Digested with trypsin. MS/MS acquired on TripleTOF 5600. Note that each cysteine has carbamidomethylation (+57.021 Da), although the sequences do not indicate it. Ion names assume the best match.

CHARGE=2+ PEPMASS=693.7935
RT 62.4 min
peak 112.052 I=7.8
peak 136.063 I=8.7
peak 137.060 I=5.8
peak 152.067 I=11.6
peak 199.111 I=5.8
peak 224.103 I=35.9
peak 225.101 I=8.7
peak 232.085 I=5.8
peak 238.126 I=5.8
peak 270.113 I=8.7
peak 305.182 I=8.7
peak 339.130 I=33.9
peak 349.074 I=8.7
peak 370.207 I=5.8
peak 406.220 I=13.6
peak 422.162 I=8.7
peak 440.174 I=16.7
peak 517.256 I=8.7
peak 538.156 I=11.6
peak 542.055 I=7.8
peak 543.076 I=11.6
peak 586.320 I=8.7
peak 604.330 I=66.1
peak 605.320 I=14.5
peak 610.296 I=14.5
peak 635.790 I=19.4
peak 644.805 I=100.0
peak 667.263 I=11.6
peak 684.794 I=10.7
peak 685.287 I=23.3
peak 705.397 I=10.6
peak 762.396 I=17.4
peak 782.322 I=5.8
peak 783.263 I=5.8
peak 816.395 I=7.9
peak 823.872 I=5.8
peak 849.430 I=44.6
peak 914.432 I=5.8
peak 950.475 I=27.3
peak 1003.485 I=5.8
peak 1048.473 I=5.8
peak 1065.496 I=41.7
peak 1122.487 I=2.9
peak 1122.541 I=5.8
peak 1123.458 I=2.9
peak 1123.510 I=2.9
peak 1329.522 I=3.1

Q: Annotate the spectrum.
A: y3 (305.18), y6 (604.33), y8 (762.40), y9 (849.43), y10 (950.48), y11 (1065.50), y12 (1122.54), y13++ (610.30), b5 (538.16), b8 (783.26), y6-H2O (586.32), y11-NH3 (1048.47), b3-H3PO4 (224.10), b4-H3PO4 (339.13), b5-H3PO4 (440.17), b9-H3PO4 (782.32), prec-H3PO4++ (644.81), prec-H2O++ (684.79), prec-NH3++ (685.29)

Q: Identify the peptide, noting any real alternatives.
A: S[Phospho]PGDTSGTPTTGTK - 99%

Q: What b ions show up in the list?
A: b5 and b8.

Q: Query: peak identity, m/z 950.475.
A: m/z 950.475 is labelled y10, which refers to the last 10 residues (TSGTPTTGTK), charge 1+.

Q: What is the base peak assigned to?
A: m/z 644.805 is assigned as prec-H3PO4++, that is, the whole peptide after loss of phosphoric acid.